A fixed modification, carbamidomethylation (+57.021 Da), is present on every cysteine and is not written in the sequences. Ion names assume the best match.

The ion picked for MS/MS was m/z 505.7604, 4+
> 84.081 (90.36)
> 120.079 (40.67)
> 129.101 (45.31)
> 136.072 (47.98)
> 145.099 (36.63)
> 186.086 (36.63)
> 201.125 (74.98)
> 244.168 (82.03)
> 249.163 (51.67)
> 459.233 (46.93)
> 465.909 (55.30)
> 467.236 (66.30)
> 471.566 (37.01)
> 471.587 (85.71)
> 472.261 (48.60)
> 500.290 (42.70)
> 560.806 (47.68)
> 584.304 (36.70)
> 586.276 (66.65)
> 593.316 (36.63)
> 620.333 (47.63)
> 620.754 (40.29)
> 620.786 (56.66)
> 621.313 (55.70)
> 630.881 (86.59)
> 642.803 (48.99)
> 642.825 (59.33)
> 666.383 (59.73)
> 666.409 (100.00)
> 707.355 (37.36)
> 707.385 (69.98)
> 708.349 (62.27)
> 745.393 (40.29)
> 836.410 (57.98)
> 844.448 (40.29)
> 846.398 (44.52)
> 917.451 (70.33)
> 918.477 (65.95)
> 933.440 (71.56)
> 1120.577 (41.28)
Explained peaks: y(6) = 620.333 | y(7) = 707.355 | y(8) = 836.410 | y(9) = 933.440 | y(9)²⁺ = 467.236 | b(9) = 917.451 | b(9)²⁺ = 459.233 | b(12)-NH3²⁺ = 584.304 | a(2) = 145.099 | Imm-K-NH3 = 84.081
Candidate: TASVLSKDDVAPESGDTTVK
Probability: 90%
Also possible: none close
Precursor error: +5.8 ppm | Explained intensity: 25% | Cleavages seen: 5 of 19 | Species: Homo sapiens | Measured neutral mass: 2019.012 Da

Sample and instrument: Taxonomy: Homo sapiens. Shotgun proteome profiling of a human induced pluripotent stem cell line using a long monolithic silica C18 column without prefractionation. Replicate injections were measured to build a protein database; no experimental comparison is designed. The enzyme used for digestion was trypsin. Recorded on TripleTOF 5600.